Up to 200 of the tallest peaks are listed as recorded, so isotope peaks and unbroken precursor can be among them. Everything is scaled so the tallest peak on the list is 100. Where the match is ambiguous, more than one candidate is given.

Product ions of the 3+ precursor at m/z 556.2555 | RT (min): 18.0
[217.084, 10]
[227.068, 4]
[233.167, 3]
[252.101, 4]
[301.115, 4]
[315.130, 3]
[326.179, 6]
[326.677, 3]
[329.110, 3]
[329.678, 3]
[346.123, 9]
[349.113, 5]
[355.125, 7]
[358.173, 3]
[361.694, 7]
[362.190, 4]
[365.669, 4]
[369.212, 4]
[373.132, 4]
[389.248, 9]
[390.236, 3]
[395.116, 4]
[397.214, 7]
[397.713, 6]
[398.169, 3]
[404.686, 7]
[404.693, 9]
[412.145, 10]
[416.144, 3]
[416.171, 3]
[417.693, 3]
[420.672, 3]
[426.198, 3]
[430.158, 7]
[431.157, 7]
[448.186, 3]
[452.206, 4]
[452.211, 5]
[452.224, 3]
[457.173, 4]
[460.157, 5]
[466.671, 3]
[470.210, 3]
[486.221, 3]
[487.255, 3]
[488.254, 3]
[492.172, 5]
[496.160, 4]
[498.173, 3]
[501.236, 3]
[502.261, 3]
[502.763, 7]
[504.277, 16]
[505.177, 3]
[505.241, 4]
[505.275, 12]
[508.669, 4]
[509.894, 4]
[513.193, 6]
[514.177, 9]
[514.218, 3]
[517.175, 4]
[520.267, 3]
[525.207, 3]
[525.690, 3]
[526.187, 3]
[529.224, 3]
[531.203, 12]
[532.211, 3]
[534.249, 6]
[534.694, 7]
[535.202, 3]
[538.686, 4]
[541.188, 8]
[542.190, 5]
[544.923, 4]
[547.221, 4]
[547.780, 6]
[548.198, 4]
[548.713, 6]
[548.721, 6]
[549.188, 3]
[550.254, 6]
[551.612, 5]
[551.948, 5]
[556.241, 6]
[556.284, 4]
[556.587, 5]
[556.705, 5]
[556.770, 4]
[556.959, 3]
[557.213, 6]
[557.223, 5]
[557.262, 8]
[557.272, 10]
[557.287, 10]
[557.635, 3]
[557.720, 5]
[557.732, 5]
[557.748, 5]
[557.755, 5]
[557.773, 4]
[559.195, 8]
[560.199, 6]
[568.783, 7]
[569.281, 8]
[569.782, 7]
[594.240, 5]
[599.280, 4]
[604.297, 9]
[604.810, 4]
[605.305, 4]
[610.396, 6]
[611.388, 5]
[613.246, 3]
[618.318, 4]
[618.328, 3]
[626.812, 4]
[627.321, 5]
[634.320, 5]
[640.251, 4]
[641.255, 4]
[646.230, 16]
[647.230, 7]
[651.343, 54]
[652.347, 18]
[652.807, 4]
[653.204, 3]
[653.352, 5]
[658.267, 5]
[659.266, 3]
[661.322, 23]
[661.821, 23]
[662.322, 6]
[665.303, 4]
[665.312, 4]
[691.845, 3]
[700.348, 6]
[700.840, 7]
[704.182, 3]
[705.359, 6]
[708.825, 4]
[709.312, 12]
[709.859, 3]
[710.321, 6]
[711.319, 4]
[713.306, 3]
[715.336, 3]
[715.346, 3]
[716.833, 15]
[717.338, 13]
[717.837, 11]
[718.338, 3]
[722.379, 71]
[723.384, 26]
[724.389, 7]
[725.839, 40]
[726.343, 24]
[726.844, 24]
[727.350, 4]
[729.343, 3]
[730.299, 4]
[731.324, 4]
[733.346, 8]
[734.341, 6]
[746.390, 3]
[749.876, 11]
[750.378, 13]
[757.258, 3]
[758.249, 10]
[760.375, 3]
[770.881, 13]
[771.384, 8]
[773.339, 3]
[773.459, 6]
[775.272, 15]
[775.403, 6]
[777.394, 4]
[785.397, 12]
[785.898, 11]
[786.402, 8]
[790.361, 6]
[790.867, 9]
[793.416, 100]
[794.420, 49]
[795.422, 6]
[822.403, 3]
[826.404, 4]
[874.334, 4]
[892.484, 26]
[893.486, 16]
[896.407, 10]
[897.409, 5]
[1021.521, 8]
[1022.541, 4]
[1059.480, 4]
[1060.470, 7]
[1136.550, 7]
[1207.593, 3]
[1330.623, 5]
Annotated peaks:
217.084	b2
301.115	int NAD
315.130	int ENA
326.179	y5++
346.123	b3
355.125	int EEN-H2O
358.173	int DNK
361.694	y6++
373.132	int EEN
389.248	y3
397.214	y7++
397.713	y7++ 13C
430.158	int ENAD
487.255	y4-NH3
502.261	y9-H2O++
502.763	y9-NH3++
504.277	y4
505.241	int FDNK
513.193	b5-H2O
514.177	b5-NH3
531.203	b5
532.211	b5 13C
550.254	parent-H2O+++
568.783	y10++
569.281	y10++ 13C
569.782	y10++ 13C2
604.297	y11++
634.320	y5-NH3
646.230	b6
647.230	b6 13C
651.343	y5
652.347	y5 13C
652.807	y12-NH3++
653.352	y5 13C2
661.322	y12++
661.821	y12++ 13C
662.322	y12++ 13C2
705.359	y6-NH3
716.833	y13-H2O++
717.338	y13-H2O++ 13C
717.837	y13-H2O++ 13C2
718.338	y13-H2O++ 13C3
722.379	y6
723.384	y6 13C
724.389	y6 13C2
725.839	y13++
726.343	y13++ 13C
726.844	y13++ 13C2
727.350	y13++ 13C3
757.258	b7-H2O
758.249	b7-NH3
775.272	b7
775.403	y7-H2O
790.361	y14++
790.867	y14++ 13C
793.416	y7
794.420	y7 13C
795.422	y7 13C2
874.334	b8
892.484	y8
893.486	y8 13C
1021.521	y9
1136.550	y10
1207.593	y11
Suggested sequence: SEENADEVAAFDNKK (0.99)
Mods: none; Molecular formula: C69H107N19O29; Calculated monoisotopic mass: 1665.7482 Da; Error: -2.1 ppm; Bonds covered: 12 of 14; Neutral mass: 1665.745 Da; Order not fixed by the main ion series: N13-K15
Another precursor seems to contribute: KPISAIYYDGEKER, charge 3, m/z 556.96; its peaks: y5 618.318, y6 733.346, y7 896.407, y11 1330.623

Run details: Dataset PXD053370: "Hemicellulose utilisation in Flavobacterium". In terms of species, the sample is from Flavobacterium sp. F52. Sample details: strain: DSM2064 (UW101); material: whole cells; medium: minimal A medium with xyloglucan. enzyme=trypsin. Instrument | Orbitrap Fusion.